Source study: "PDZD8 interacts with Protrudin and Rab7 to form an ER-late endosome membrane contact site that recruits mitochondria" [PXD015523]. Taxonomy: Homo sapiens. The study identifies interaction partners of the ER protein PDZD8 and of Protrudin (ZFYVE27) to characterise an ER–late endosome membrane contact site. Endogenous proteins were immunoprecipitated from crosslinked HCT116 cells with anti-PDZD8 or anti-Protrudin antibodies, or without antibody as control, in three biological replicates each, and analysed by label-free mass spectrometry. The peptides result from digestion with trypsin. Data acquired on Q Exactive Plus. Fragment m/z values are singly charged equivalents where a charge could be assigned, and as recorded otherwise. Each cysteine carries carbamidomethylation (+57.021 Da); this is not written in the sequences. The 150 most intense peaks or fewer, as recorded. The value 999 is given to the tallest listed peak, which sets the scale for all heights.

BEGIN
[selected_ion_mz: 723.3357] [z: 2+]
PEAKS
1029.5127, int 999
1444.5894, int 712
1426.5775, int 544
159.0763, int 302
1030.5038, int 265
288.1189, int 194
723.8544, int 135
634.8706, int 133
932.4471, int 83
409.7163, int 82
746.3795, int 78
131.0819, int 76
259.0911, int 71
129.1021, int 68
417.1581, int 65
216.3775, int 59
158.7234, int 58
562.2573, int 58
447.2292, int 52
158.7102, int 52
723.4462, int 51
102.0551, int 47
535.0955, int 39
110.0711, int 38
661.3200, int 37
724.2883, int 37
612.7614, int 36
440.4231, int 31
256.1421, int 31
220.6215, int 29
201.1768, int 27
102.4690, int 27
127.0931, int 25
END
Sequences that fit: {"SAEEPWTQNQQK": "90%"}
Calculated monoisotopic mass: 1444.6583 Da; Error: -1.0 ppm; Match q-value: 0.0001; Order not shown by the fragments: S1-A2, P5-W6, T7-K12
Fragment ions:
mz,ion
102.0551,imm(E)
129.1021,y(1)-18
131.0819,a(2)
159.0763,b(2)
259.0911,EE internal
288.1189,b(3)
417.1581,b(4)
746.3795,y(6)
1029.5127,y(8)